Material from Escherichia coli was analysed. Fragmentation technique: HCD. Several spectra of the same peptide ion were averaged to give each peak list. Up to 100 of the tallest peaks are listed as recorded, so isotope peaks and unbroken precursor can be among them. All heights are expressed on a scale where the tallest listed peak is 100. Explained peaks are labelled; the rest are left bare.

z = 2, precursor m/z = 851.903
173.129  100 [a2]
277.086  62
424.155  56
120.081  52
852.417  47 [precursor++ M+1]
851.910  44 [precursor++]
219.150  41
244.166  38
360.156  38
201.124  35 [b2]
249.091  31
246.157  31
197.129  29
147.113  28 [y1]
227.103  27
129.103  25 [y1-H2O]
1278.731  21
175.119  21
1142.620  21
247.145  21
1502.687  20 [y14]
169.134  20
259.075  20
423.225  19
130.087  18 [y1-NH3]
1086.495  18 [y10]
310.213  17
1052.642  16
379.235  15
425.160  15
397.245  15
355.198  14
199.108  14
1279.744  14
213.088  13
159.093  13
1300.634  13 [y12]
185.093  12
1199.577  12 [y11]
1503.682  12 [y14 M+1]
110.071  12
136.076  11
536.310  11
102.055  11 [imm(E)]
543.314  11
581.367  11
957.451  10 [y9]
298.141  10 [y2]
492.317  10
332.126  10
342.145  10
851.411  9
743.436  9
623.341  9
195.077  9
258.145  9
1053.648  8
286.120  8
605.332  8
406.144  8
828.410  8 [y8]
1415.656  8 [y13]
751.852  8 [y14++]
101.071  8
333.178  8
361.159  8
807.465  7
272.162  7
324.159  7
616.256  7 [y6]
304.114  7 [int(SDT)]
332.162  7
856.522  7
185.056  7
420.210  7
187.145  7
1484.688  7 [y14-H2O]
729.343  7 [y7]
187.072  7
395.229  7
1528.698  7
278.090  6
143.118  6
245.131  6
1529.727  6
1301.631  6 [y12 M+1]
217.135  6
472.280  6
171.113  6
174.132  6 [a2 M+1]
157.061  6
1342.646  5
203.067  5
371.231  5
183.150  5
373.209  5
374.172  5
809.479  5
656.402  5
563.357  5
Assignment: SLSDTLEEVLSSSGEK, carrying a sodium ion in place of a proton (+21.982 Da) at an undetermined site (0.99)